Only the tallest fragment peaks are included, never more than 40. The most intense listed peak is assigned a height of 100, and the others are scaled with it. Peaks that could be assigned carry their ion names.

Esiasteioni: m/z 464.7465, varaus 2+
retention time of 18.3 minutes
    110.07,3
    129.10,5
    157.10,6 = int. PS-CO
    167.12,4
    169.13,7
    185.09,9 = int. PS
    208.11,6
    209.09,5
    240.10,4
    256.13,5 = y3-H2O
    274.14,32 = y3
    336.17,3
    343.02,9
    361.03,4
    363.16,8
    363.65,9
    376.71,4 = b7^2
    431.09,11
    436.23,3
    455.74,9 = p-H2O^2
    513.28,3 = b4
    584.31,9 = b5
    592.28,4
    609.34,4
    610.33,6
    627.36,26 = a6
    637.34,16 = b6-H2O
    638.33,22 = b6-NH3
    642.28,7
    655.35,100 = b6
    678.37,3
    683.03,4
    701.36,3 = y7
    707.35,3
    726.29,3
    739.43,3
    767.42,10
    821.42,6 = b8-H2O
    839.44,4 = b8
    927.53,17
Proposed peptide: QVREAAPSA
Confidence: almost certain, 99%
Other candidates: n/a
Chemical formula: C38H65N13O14
Theoretical neutral mass: 927.4774 Da
Mass error: +1.1 ppm
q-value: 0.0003
Protein match: Phosphatidylinositol 4-phosphate 3-kinase C2 domain-containing subunit beta (PIK3C2B, O00750)
Protein positions: 1006-1014

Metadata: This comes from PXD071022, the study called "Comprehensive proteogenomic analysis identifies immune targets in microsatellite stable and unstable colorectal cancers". Sample species: Homo sapiens. The sample: material: primary tumor tissue (colon); clinical group: colorectal adenocarcinoma; extract: HLA class I peptides (W6/32 immunoprecipitation). The peptides were not produced by a protease digestion step. Spectrometer: Orbitrap Ascend.